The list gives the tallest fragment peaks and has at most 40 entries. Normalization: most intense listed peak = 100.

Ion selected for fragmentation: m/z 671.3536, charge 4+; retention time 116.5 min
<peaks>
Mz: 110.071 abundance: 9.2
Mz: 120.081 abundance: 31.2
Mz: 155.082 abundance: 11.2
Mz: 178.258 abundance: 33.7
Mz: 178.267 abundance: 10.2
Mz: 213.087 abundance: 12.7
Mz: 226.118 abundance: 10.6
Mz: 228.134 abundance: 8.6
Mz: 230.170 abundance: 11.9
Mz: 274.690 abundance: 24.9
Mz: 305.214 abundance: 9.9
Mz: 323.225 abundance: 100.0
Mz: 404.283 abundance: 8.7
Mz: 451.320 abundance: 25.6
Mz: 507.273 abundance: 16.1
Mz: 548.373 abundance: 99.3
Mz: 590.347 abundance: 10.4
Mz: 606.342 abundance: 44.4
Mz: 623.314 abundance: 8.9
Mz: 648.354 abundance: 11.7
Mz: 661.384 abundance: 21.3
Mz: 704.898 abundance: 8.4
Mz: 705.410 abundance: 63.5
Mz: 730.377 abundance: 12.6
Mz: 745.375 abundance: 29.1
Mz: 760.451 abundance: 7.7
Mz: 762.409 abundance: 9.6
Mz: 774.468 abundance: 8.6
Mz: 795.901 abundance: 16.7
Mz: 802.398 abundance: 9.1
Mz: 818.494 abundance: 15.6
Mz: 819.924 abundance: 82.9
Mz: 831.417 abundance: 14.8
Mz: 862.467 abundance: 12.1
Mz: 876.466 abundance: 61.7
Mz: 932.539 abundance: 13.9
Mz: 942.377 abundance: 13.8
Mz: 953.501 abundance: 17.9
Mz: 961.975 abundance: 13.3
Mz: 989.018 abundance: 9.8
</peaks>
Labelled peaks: 451.32 y1 | 548.37 y2 | 274.69 y2²⁺ | 623.31 y8²⁺ | 745.38 y10²⁺ | 802.40 y11²⁺ | 507.27 b2 | 606.34 b3 | 705.41 b4 | 818.49 b5 | 932.54 b6 | 228.13 internal LN | 120.08 Imm-F | 305.21 cleaved tag
Best hit: (+304.21)-DSVVLNFNPFMAFNPDPK(+304.21), carrying a sodium ion in place of a proton (+21.982 Da) at an undetermined site
Conf.: strong
Neutral mass: 2681.385 Da

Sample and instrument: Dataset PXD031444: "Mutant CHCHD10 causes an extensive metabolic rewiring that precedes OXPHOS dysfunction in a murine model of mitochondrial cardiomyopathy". The sample analysed here came from Mus musculus. Experimental condition: material: heart. Digestion enzyme: trypsin. For these measurements the instrument was Orbitrap Fusion Lumos and fragmentation was done by HCD.